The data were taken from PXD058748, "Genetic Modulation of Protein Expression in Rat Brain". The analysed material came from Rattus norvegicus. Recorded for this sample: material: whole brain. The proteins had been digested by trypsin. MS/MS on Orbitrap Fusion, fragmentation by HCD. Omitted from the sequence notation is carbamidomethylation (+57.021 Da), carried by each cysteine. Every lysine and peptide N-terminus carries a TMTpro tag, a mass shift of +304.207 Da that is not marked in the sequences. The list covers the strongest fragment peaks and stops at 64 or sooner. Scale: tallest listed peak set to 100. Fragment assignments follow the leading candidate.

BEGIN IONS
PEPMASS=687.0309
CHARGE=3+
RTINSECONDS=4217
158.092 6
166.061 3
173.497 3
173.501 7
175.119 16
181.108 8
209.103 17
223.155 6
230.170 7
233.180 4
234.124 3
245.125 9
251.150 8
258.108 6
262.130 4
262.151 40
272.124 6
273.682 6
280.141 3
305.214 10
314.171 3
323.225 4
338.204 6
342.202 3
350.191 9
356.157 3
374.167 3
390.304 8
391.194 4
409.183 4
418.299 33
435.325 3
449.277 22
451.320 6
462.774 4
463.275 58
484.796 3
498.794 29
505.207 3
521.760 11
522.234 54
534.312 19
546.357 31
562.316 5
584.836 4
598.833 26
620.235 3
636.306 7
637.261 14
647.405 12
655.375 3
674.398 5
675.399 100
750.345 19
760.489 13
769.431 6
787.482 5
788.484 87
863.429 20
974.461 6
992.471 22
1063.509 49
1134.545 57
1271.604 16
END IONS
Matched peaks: y1-NH3+ at 158.092 | y1+ at 175.119 | int(HA-CO) at 181.108 | int(HA) at 209.103 | int(LH-CO) at 223.155 | y2-NH3+ at 245.125 | int(LH) at 251.150 | int(QE) at 258.108 | y2+ at 262.151 | int(AAE) at 272.124 | int(HAA) at 280.141 | tag ion at 305.214 | int(AEI) at 314.171 | int(ILD) at 342.202 | y3-NH3+ at 374.167 | a1+ at 390.304 | y3+ at 391.194 | int(HAAE) at 409.183 | b1+ at 418.299 | b5++ at 463.275 | b6++ at 498.794 | y4-NH3+ at 505.207 | y4+ at 522.234 | b7++ at 534.312 | b2+ at 546.357 | b8++ at 598.833 | y5-NH3+ at 620.235 | y11++ at 636.306 | y5+ at 637.261 | a3+ at 647.405 | b9++ at 655.375 | b3+ at 675.399 | y6+ at 750.345 | a4+ at 760.489 | b11++ at 769.431 | b4+ at 788.484 | y7+ at 863.429 | y8-H2O+ at 974.461 | y8+ at 992.471 | y9+ at 1063.509 | y10+ at 1134.545 | y11+ at 1271.604
Likeliest peptide: IQELHAAEILDMESR, 0.99
Modifications: only the fixed ones
Precursor error: -1.5 ppm
Share of listed intensity explained: 87%
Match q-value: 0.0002
Precursor neutral mass: 2058.071 Da
Residues the ladder does not order: none